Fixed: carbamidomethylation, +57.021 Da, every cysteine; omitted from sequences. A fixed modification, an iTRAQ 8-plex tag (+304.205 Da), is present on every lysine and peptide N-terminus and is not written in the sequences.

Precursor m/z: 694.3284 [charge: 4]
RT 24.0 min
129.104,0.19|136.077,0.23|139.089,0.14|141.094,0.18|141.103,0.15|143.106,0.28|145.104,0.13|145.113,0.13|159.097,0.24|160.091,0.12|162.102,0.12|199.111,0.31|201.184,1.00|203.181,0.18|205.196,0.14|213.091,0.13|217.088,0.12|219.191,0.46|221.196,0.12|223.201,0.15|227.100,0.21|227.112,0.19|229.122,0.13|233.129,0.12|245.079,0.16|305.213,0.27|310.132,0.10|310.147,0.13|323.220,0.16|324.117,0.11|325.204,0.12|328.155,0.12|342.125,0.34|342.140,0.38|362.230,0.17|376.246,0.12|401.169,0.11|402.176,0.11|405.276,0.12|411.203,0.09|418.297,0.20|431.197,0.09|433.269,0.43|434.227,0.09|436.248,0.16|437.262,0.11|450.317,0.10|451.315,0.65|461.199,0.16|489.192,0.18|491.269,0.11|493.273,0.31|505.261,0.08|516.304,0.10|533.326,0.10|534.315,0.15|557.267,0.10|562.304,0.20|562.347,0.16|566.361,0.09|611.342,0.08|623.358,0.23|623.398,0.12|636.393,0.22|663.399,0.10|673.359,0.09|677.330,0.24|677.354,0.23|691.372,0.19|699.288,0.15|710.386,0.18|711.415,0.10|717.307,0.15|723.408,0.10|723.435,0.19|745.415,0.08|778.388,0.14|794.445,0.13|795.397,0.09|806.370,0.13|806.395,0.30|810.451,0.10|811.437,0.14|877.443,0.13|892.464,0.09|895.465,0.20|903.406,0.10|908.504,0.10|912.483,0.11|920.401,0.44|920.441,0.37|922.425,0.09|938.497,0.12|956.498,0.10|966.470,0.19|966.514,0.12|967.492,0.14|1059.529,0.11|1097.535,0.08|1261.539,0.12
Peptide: GAEDENPEDFIDPETTSGDK (0.99)
Calculated mass: 2773.3028 Da; Mass error: -6.6 ppm; Residues whose order the peaks leave open: P7-D9, F10-E14, G18-D19
Peak identities: 324.117: int PED-18; 342.125: int PED; 362.230: b1; 405.276: a2; 433.269: b2; 451.315: y1; 489.192: int PEDF; 534.315: a3; 562.304: b3; 623.358: y3; 677.330: b4; 710.386: y4; 806.395: b5; 811.437: y5; 895.465: y6-17; 903.406: b6-17; 912.483: y6; 920.401: b6; 1261.539: b9

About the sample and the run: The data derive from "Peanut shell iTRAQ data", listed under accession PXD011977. Source organism: Arachis hypogaea. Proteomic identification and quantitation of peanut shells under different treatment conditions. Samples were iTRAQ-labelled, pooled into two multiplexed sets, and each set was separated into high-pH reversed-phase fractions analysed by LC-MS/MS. Recorded for this sample: run type: fraction series; material: shell; extract: high-pH reversed-phase peptide fraction; itraq channels: mixed treatment conditions. The digestion used trypsin. Measurements were performed with TripleTOF 5600 as the instrument.